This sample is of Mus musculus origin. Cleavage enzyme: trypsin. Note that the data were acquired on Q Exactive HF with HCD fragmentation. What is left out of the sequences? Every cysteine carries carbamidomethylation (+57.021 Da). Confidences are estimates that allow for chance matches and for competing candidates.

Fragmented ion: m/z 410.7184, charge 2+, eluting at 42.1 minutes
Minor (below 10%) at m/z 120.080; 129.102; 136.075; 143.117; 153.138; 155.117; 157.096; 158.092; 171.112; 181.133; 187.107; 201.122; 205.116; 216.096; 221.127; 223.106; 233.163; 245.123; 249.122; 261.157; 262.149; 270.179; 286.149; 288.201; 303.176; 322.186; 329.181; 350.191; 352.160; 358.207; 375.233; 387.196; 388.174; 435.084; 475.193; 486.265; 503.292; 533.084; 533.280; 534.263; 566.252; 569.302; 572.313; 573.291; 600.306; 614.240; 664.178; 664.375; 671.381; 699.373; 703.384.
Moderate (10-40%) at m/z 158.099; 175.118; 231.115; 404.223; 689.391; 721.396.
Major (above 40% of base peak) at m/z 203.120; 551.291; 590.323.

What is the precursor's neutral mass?
With 1.00728 as the proton mass, (m/z − 1.00728) × 2 = 819.422 Da.

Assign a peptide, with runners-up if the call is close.
MVSQLSR
Reliability: 0.99

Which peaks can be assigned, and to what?
158.092 → y_1-NH3
175.118 → y_1
187.107 → VS internal
201.122 → LS internal
203.120 → a_2
216.096 → SQ internal
231.115 → b_2
245.123 → y_2-NH3
262.149 → y_2
329.181 → SQL internal
358.207 → y_3-NH3
375.233 → y_3
486.265 → y_4-NH3
503.292 → y_4
572.313 → y_5-H2O
573.291 → y_5-NH3
590.323 → y_5
671.381 → y_6-H2O
689.391 → y_6

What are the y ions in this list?
y1, y2, y3, y4, y5 and y6.

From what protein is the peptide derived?
Myosin-4 (Myh4, Q5SX39), residues 1301 to 1307.

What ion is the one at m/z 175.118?
What appears at m/z 175.118 is y_1, namely the last residue (R), charge 1+.

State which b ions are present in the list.
b2.